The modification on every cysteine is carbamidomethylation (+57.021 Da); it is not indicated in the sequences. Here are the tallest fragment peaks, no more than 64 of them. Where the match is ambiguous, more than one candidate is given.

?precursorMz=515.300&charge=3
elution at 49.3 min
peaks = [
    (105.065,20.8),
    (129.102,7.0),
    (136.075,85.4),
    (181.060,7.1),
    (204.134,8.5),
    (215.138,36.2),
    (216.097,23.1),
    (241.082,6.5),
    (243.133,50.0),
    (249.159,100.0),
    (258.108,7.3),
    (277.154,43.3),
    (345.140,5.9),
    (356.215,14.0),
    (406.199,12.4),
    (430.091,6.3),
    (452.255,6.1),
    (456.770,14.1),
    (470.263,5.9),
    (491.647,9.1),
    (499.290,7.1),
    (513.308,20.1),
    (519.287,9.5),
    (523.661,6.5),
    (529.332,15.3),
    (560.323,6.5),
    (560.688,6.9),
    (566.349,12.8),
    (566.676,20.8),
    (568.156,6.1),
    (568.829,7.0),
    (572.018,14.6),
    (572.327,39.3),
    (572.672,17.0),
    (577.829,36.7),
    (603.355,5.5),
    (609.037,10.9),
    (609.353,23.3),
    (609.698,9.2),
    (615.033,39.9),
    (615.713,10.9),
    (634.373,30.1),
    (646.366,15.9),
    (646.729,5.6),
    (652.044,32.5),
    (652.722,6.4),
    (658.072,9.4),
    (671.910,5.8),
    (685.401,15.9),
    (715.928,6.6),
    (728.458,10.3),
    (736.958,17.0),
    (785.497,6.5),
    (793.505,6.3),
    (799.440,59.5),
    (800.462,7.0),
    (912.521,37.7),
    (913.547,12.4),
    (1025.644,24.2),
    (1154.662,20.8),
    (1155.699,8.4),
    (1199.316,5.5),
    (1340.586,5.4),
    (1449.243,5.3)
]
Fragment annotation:
y2 204.134
y6 685.401
y7 799.440
y8 912.521
y8²⁺ 456.770
y9²⁺ 513.308
y10 1154.662
y10²⁺ 577.829
y11²⁺ 634.373
b2 277.154
b4 519.287
y1-H2O 129.102
y10-H2O²⁺ 568.829
a2 249.159
internal IE-CO 215.138
internal IE 243.133
internal IEL 356.215
internal YIE 406.199
internal ELLN 470.263
immonium Y 136.075
Shortlist:
  LYIELLNLPRDGK | confident, 99%
Chemical formula: C71H118N18O20; Monoisotopic mass: 1542.8770 Da; Cleavages seen: 7 of 12; Protein: DNA ligase 4 (LIG4, P49917); Observed mass: 1542.878 Da

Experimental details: Origin (species): Homo sapiens. The protease here was trypsin. Precursors were fragmented using HCD.